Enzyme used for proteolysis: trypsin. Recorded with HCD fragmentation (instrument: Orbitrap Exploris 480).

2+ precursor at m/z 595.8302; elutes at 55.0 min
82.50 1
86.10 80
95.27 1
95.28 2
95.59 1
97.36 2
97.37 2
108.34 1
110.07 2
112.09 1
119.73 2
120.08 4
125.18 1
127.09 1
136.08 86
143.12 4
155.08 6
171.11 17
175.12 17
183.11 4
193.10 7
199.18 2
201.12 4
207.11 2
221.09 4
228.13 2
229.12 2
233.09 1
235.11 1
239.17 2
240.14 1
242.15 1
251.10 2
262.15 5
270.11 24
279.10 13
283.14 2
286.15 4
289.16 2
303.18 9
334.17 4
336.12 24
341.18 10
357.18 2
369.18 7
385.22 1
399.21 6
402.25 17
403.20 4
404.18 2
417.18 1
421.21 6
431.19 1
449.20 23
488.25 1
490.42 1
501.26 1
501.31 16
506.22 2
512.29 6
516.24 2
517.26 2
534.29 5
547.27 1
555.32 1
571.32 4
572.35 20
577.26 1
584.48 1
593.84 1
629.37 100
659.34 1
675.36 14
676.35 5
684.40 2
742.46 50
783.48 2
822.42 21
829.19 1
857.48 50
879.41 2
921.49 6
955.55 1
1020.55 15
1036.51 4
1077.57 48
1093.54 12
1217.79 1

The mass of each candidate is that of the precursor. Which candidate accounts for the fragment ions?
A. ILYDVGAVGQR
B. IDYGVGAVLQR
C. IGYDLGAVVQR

(C)
b and y ions matched in the spectrum: 3 for A, 6 for B and 13 for C.

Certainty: 99%
Labelled peaks: 175.12 = y1 +R; 303.18 = y2 +Q; 402.25 = y3 +V; 501.31 = y4 +V; 572.35 = y5 +A; 629.37 = y6 +G; 742.46 = y7 +L; 857.48 = y8 +D; 1020.55 = y9 +Y; 1077.57 = y10 +G; 171.11 = b2 +IG; 334.17 = b3 +Y; 449.20 = b4 +D; 286.15 = y2-17; 385.22 = y3-17; 431.19 = b4-18; 143.12 = a2; 421.21 = a4; 193.10 = internal GY-28; 201.12 = internal DL-28; 221.09 = internal GY; 228.13 = internal VQ; 229.12 = internal DL; 242.15 = internal LGA; 251.10 = internal YD-28; 279.10 = internal YD; 336.12 = internal GYD; 357.18 = internal DLGA; 86.10 = immonium L/I; 112.09 = immonium R-17; 136.08 = immonium Y